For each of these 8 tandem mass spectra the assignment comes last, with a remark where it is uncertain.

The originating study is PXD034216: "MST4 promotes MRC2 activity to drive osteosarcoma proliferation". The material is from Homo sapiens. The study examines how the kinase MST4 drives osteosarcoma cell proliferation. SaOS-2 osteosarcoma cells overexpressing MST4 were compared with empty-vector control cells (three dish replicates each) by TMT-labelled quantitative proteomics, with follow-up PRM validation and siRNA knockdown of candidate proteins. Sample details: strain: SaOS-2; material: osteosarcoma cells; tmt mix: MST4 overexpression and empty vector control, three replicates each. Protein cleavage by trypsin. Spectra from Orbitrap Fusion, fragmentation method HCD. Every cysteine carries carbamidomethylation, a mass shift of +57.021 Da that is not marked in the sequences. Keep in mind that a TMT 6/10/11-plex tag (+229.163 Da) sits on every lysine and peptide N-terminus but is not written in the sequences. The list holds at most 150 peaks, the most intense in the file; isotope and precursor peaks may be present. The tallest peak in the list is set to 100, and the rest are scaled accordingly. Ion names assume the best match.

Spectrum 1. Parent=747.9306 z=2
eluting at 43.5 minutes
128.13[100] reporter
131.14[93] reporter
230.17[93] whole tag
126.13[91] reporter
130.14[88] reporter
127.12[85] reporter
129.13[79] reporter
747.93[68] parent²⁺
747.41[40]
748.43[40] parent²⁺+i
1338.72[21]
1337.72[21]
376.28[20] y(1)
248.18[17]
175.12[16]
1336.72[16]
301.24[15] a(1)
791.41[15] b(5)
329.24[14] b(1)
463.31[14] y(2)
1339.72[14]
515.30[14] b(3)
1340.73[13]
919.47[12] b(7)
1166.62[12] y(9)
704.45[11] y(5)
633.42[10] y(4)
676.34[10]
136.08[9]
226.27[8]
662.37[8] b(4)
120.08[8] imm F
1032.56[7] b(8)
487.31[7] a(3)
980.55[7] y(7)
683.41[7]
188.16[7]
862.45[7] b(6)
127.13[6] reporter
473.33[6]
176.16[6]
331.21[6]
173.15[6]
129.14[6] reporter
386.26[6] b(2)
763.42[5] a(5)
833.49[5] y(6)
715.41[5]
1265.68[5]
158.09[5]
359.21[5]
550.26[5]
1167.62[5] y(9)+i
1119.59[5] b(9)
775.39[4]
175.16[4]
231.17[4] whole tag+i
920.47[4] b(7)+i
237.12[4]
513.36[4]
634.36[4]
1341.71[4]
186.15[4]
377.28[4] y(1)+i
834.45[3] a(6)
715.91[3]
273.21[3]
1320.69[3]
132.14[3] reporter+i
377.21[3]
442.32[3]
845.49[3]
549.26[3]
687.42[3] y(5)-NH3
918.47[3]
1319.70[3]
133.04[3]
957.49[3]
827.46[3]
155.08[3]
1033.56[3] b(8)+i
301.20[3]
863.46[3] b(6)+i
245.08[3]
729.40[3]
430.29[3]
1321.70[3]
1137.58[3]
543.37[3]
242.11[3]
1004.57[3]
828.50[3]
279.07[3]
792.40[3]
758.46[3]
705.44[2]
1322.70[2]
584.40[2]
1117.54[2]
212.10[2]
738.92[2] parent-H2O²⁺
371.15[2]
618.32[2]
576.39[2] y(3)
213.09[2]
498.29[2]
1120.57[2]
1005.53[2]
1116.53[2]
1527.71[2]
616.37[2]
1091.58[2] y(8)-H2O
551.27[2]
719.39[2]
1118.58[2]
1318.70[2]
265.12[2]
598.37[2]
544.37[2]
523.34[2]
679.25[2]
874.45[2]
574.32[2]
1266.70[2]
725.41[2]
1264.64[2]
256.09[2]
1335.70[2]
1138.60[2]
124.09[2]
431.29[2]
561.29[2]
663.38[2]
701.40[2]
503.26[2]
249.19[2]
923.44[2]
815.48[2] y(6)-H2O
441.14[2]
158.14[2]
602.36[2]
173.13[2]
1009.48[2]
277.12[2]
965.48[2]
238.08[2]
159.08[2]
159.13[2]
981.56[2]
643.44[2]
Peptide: VGEFEAGISK
Certainty: confident
Chemical formula: C62[13C]8H113N13[15N]2O20
Error: -1.9 ppm
Intensity explained: 69%

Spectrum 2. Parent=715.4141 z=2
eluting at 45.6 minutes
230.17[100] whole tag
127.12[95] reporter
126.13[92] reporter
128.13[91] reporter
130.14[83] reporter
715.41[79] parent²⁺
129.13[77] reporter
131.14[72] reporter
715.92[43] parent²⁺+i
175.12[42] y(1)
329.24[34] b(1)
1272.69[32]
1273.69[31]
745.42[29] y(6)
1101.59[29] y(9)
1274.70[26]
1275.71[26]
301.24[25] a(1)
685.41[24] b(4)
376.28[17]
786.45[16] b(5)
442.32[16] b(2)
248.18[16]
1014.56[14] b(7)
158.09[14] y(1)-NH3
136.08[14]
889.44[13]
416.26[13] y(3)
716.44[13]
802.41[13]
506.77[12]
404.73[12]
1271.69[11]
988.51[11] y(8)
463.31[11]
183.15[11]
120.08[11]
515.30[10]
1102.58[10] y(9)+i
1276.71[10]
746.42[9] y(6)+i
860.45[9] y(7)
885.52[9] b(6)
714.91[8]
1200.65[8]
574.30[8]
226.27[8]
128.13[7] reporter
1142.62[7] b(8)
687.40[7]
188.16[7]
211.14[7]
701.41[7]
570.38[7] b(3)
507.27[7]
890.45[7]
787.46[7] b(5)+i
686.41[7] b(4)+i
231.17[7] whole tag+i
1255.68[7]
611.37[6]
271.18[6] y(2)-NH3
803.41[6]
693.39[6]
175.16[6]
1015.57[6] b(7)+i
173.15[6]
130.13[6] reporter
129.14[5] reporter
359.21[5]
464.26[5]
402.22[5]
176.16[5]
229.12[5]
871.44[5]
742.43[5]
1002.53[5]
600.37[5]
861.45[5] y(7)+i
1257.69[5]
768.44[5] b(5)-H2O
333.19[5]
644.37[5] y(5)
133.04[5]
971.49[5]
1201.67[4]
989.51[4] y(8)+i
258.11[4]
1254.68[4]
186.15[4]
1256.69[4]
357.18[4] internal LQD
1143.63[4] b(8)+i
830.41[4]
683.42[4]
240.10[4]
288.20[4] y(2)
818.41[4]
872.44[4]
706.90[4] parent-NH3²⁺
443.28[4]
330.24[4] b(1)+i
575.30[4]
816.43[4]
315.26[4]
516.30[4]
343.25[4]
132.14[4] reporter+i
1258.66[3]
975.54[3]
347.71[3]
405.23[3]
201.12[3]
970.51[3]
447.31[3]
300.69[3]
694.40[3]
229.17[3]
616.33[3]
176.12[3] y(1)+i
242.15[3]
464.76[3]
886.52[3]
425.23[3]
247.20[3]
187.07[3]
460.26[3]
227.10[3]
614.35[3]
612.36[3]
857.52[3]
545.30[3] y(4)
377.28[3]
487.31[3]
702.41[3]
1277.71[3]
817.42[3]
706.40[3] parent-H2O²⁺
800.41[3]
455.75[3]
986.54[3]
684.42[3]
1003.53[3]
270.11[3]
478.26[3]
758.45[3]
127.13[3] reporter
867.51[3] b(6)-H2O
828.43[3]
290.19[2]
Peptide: VLQDTVEQLR
Certainty: confident
Chemical formula: C59[13C]4H109N16[15N]O20
Error: -0.2 ppm
Intensity explained: 65%

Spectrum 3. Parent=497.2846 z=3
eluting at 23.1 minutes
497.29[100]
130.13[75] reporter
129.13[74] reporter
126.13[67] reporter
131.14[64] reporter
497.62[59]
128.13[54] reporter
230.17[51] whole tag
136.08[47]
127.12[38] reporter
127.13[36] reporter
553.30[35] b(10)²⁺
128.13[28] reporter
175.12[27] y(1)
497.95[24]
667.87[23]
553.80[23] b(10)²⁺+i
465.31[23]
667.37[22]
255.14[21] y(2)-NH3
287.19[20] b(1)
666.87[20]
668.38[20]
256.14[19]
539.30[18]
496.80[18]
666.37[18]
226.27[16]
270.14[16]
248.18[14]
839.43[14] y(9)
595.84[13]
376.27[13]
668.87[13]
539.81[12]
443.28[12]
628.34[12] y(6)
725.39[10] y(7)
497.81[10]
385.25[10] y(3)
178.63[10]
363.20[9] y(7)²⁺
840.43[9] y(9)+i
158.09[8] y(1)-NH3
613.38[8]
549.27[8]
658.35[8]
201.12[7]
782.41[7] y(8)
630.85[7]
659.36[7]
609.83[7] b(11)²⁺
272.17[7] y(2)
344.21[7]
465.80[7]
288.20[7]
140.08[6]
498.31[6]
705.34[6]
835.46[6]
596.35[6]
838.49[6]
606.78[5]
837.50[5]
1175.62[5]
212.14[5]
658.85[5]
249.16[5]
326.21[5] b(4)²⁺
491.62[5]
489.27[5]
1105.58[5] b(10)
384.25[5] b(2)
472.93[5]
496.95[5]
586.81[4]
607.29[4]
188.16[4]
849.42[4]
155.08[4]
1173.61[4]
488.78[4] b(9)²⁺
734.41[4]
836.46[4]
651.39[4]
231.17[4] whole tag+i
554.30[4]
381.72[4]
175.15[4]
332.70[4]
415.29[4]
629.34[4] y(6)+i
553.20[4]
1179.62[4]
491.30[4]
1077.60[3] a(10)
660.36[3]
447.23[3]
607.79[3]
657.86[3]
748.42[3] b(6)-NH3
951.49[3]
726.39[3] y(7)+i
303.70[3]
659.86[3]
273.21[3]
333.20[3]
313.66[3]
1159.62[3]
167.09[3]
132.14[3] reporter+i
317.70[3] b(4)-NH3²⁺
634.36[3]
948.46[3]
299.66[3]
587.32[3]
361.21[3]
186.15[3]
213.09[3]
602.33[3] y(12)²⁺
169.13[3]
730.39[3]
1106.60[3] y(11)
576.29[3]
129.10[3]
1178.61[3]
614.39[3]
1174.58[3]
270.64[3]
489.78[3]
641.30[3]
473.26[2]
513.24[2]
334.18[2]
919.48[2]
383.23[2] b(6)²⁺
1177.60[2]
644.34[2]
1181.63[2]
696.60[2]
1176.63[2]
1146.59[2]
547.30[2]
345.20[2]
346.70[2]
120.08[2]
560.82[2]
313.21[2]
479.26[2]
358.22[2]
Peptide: GPPR[Methyl]GGPGGELPR
Certainty: fairly confident
Chemical formula: C62[13C]4H109N20[15N]O18
Error: -3.0 ppm
Intensity explained: 46%

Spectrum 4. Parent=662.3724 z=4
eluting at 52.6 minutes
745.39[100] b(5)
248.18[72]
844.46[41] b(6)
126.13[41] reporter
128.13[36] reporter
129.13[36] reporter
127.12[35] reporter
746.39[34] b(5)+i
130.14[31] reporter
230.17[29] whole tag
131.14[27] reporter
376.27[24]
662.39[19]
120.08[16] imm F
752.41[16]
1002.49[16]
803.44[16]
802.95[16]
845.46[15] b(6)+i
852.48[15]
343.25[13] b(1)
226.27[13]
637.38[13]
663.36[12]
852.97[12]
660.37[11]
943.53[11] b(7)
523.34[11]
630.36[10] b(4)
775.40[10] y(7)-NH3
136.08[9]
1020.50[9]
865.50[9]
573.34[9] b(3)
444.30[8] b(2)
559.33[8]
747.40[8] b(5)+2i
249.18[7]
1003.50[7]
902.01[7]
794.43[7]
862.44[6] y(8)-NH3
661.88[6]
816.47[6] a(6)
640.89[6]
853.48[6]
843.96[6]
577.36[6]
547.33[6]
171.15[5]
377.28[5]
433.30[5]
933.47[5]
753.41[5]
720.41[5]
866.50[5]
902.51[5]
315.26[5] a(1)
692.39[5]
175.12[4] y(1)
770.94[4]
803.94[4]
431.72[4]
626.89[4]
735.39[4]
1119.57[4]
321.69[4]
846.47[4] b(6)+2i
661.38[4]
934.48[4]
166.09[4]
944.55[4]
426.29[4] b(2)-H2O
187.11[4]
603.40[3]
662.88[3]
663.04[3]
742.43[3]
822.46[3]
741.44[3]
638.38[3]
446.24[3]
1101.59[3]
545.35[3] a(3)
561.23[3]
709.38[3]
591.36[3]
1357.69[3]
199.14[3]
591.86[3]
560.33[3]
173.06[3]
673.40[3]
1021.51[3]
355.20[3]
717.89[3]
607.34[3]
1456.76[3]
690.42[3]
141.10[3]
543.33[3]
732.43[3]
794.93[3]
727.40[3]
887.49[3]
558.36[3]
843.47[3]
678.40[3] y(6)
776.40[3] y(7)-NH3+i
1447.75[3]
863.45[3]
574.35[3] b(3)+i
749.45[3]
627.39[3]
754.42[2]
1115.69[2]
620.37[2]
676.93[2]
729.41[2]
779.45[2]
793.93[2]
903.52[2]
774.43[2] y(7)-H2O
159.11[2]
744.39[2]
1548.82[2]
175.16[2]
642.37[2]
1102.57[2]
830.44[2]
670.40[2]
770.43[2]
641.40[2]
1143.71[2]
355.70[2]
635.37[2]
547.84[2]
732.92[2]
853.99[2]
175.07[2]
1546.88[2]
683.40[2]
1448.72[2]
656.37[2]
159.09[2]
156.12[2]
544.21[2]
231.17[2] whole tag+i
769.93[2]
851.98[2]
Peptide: ITEGDVVVGIASSGLHSNGFSLVR with an M+3 precursor
Certainty: fairly confident
Chemical formula: C113[13C]4H192N31[15N]O37
Intensity explained: 47%

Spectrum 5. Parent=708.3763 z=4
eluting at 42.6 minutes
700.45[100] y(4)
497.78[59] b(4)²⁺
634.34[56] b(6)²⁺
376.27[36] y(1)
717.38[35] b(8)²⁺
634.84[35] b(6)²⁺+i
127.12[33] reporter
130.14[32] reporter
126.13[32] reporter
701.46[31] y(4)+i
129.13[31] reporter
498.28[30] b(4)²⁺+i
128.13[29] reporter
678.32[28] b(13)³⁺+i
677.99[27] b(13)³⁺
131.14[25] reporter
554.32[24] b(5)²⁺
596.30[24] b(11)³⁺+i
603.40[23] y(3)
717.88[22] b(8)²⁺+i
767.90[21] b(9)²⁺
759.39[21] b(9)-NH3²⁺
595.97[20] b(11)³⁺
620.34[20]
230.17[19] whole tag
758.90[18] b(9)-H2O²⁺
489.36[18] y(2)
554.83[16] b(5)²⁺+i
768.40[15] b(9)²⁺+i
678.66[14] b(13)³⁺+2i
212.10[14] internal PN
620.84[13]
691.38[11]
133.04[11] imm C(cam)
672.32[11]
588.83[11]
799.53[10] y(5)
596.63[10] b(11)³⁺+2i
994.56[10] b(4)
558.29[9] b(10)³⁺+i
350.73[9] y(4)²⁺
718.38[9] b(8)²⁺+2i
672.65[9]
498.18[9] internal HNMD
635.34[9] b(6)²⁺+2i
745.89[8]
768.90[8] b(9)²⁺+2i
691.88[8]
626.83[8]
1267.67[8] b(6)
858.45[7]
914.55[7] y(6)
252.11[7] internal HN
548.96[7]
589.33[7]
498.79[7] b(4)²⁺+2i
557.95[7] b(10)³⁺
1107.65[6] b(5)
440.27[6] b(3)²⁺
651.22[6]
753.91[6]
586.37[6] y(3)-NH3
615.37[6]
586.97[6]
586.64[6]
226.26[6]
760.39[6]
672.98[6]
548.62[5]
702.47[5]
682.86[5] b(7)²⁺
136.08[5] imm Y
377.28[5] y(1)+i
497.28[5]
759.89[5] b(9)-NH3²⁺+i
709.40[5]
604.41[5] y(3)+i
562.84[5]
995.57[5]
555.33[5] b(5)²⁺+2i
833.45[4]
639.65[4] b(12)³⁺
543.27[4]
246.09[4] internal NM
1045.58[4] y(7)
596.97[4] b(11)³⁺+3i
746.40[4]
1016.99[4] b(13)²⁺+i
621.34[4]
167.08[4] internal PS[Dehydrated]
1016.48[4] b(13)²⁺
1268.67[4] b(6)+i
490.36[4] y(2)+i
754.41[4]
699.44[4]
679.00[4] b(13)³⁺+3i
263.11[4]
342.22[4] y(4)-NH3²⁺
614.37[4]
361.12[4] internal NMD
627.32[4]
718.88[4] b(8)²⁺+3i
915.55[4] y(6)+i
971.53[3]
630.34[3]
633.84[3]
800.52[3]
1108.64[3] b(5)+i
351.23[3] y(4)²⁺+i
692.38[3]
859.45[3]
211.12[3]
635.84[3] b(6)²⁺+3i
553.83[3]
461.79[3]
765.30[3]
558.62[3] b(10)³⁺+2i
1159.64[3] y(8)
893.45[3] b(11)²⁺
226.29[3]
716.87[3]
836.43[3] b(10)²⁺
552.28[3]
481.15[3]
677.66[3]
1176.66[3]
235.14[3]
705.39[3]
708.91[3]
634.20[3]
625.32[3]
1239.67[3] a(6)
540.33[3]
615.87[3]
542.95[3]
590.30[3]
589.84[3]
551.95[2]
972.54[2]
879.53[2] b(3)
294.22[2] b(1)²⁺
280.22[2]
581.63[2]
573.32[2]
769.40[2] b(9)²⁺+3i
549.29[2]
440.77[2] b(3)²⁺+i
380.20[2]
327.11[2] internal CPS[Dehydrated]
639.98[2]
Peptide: KYEDICPS[Dehydrated]THNMDVPNIK
Certainty: leaning
Alternative assignments: KYEDICPST[Dehydrated]HNMDVPNIK, doubtful

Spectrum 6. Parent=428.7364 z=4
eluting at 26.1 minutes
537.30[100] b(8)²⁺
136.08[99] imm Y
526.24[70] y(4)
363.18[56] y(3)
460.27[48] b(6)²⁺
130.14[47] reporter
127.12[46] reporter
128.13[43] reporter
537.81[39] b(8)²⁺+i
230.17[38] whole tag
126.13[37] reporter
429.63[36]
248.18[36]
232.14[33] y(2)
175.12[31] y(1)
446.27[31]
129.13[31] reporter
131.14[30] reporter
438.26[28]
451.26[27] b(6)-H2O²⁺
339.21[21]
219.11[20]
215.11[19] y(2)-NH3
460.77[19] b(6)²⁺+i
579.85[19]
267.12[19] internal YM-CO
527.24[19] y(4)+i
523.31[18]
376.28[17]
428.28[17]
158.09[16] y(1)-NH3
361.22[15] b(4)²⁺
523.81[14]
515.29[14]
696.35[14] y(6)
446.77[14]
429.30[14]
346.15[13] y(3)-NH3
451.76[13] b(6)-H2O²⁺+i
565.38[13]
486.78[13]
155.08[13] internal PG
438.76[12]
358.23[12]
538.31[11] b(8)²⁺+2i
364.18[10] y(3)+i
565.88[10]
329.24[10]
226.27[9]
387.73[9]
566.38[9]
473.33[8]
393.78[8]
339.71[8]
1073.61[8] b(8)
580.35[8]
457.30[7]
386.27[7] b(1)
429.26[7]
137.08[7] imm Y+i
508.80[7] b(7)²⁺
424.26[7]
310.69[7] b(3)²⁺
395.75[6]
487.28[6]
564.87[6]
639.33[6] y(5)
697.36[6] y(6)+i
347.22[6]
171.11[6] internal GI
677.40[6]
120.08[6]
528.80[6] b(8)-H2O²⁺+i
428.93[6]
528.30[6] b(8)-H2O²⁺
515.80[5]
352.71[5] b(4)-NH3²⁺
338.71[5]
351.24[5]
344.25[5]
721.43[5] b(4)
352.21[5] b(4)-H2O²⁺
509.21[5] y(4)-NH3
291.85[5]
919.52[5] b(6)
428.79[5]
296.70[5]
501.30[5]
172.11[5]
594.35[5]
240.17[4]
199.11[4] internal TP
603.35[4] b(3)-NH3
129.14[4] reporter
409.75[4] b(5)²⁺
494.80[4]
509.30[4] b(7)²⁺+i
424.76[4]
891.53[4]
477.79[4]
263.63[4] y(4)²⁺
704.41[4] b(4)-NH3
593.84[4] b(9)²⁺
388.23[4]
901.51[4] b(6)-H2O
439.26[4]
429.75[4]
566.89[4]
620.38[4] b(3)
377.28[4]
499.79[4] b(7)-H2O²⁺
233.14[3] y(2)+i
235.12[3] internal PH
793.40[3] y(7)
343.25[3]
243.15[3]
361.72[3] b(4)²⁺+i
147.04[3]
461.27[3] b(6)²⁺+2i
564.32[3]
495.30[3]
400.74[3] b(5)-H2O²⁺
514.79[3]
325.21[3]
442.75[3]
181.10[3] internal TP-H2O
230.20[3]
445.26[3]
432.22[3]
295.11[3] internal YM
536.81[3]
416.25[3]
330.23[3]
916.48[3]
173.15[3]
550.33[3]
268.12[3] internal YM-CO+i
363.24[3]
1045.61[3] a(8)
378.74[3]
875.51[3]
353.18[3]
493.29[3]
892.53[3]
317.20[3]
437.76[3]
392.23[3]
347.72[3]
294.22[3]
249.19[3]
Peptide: RPHTPTPGIYMGR
Certainty: confident
Chemical formula: C73[13C]4H123N22[15N]O19S
Error: -1.5 ppm
Intensity explained: 63%

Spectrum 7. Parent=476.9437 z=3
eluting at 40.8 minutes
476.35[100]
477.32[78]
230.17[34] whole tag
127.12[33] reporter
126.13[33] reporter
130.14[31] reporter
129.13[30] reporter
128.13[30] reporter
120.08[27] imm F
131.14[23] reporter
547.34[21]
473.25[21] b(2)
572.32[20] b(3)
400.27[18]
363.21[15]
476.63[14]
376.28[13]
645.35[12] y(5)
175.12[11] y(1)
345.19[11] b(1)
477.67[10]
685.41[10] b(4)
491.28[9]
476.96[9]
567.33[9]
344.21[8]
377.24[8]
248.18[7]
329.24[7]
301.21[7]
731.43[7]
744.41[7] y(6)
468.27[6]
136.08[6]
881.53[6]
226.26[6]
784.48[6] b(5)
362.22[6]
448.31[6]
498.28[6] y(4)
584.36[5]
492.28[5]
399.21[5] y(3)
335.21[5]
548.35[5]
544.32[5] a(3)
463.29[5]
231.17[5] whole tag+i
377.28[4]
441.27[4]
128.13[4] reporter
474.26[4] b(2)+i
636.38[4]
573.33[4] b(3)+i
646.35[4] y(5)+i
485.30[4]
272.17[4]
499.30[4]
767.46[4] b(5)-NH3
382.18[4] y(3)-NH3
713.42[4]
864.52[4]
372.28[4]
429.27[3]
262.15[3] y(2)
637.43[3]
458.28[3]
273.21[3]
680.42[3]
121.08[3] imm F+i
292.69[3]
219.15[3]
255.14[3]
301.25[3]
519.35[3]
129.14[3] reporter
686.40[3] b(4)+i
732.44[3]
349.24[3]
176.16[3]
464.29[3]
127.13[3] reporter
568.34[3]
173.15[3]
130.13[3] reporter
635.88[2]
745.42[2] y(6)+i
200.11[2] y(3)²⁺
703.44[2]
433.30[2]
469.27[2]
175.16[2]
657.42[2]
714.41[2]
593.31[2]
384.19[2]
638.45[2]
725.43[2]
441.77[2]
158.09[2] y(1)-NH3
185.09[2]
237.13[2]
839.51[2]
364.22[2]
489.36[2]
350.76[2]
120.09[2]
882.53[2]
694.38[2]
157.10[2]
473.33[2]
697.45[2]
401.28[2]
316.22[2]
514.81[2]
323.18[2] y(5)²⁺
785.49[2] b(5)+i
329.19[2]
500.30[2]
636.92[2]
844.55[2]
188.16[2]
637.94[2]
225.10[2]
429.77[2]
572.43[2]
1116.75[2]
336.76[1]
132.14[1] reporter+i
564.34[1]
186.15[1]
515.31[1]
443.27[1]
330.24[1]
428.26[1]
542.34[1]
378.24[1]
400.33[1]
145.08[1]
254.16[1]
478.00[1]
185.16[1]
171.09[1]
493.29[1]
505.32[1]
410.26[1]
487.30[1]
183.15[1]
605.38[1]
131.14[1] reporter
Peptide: N[Deamidated]QVLVFVHSR
Certainty: fairly confident
Alternative assignments: NQ[Deamidated]VLVFVHSR, doubtful
Chemical formula: C62[13C]4H106N17[15N]O17
Error: +0.3 ppm
Intensity explained: 41%

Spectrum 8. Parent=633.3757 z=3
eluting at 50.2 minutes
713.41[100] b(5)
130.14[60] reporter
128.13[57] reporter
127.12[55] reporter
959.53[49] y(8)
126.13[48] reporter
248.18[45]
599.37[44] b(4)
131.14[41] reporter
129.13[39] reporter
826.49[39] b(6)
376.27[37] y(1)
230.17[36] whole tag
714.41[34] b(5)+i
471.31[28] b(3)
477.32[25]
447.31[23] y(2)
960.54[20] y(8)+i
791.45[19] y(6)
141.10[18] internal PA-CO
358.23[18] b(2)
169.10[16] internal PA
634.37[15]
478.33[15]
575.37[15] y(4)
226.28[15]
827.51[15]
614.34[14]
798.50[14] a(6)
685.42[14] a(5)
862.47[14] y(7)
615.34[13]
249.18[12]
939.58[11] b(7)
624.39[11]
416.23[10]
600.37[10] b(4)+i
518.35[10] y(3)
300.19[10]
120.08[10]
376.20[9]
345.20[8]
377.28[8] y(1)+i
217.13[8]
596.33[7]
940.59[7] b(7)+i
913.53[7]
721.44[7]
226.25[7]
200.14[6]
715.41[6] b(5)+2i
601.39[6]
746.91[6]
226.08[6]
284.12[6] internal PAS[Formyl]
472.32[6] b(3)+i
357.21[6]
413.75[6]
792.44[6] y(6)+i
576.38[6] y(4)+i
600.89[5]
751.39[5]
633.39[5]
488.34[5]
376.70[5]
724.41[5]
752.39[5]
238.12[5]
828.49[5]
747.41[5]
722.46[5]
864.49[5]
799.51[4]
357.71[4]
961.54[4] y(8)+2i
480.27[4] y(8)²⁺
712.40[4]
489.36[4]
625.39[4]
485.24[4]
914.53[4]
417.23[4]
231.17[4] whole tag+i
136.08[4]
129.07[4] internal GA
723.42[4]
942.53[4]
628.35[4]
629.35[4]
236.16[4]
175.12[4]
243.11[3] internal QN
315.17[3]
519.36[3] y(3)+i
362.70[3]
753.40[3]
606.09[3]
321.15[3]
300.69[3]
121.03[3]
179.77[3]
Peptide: GALQNIIPAS[Formyl]TGAAK
Certainty: leaning
Alternative assignments: GALQNIIPAST[Formyl]GAAK, doubtful